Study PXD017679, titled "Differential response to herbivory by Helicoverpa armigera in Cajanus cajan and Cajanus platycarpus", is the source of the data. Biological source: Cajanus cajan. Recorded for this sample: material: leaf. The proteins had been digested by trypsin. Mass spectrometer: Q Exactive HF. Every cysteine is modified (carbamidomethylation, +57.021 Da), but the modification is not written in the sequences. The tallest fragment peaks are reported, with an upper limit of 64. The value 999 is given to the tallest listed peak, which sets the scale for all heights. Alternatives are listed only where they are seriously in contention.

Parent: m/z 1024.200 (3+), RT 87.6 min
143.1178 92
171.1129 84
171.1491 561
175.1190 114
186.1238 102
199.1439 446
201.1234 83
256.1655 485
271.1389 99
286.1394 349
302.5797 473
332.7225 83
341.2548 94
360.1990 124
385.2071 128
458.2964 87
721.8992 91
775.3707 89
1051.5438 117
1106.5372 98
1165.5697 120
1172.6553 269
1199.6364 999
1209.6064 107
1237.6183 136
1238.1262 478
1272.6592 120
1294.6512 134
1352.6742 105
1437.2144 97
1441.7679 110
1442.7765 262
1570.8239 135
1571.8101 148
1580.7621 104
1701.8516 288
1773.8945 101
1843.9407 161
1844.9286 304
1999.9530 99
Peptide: VVGIDLGTTNSAVAAMEGGKPTIITNAEGQR
How sure: 90%
PTMs: none
Elemental formula: C129H220N38O46S
Calculated monoisotopic mass: 3069.5765 Da
Share of listed intensity explained: 58%
Backbone bonds with an ion: 11 of 30
Measured neutral mass: 3069.578 Da
Residues the ladder does not order: I4-L6, G7-V13, G18-K20, P21-I24, T25-E28, G29-Q30
What each peak is:
143.1178 92 internal-GI-CO
171.1129 84 internal-GI
171.1491 561 a2+
175.1190 114 y1+
186.1238 102 internal-GK
199.1439 446 b2+
201.1234 83 n/a
256.1655 485 b3+
271.1389 99 n/a
286.1394 349 internal-GID
302.5797 473 n/a
332.7225 83 n/a
341.2548 94 n/a
360.1990 124 y3+
385.2071 128 internal-VGID
458.2964 87 n/a
721.8992 91 n/a
775.3707 89 y7+
1051.5438 117 n/a
1106.5372 98 n/a
1165.5697 120 n/a
1172.6553 269 n/a
1199.6364 999 y11+
1209.6064 107 n/a
1237.6183 136 y25++
1238.1262 478 n/a
1272.6592 120 n/a
1294.6512 134 n/a
1352.6742 105 n/a
1437.2144 97 n/a
1441.7679 110 y14+
1442.7765 262 n/a
1570.8239 135 y15+
1571.8101 148 n/a
1580.7621 104 n/a
1701.8516 288 y16+
1773.8945 101 n/a
1843.9407 161 y18+
1844.9286 304 y18+ isotope
1999.9530 99 n/a